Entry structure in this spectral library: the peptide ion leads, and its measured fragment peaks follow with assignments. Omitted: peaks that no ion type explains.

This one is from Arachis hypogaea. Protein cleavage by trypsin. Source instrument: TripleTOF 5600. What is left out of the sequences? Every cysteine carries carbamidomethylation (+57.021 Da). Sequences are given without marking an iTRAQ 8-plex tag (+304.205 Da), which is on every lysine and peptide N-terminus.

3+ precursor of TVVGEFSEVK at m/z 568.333
<peaks>
305.210 = 23 intact tag
406.259 = 37 b_1
451.317 = 100 y_1
477.326 = 8 a_2
487.320 = 15 b_2-H2O
505.324 = 41 b_2
550.381 = 28 y_2
604.400 = 23 b_3
661.419 = 19 b_4
679.425 = 7 y_3
762.468 = 5 a_5
766.467 = 8 y_4
790.466 = 39 b_5
</peaks>
Est. probability: 0.99

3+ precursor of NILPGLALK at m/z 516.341
<peaks>
268.164 = 16 internal-LPG
305.209 = 16 intact tag
419.256 = 100 b_1
451.312 = 43 y_1
532.333 = 57 b_2
564.400 = 18 y_2
617.428 = 5 a_3
635.425 = 8 y_3
645.414 = 36 b_3
902.585 = 11 y_6
</peaks>
Est. probability: 0.99

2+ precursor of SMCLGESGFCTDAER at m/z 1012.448
<peaks>
175.119 = 3 y_1
375.198 = 5 y_3
392.242 = 2 b_1
523.289 = 2 b_2
655.329 = 1 a_3
683.305 = 3 b_3
796.407 = 2 b_4
853.426 = 1 b_5
898.385 = 1 y_7
955.399 = 2 y_8
1003.425 = 2 prec-H2O^2
1042.419 = 3 y_9
1171.476 = 1 y_10
1228.504 = 4 y_11
2023.880 = 100 prec
</peaks>
Est. probability: 0.99

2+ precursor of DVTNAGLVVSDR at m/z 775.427
<peaks>
175.119 = 7 y_1
420.240 = 14 b_1
476.250 = 2 y_4
519.312 = 4 b_2
620.357 = 1 b_3
688.406 = 1 y_6
727.409 = 1 y_7-H2O
734.396 = 2 b_4
745.421 = 3 y_7
805.443 = 2 b_5
816.453 = 2 y_8
862.464 = 3 b_6
930.505 = 3 y_9
1031.532 = 4 y_10
1074.629 = 2 b_8
1130.628 = 3 y_11
1375.716 = 2 b_11
1549.844 = 100 prec
</peaks>
Est. probability: 0.99

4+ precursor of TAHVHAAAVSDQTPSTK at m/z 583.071
<peaks>
110.069 = 98 immonium H
305.211 = 55 intact tag
406.257 = 36 b_1
451.318 = 100 y_1
477.300 = 54 b_2
552.372 = 43 y_2
586.369 = 37 a_3
614.359 = 25 b_3
616.340 = 40 b_10-H2O^2
639.391 = 65 y_3
682.870 = 28 b_11^2
736.448 = 39 y_4
850.471 = 75 b_5
921.504 = 100 b_6
992.546 = 81 b_7
1063.590 = 68 b_8
</peaks>
Est. probability: 0.99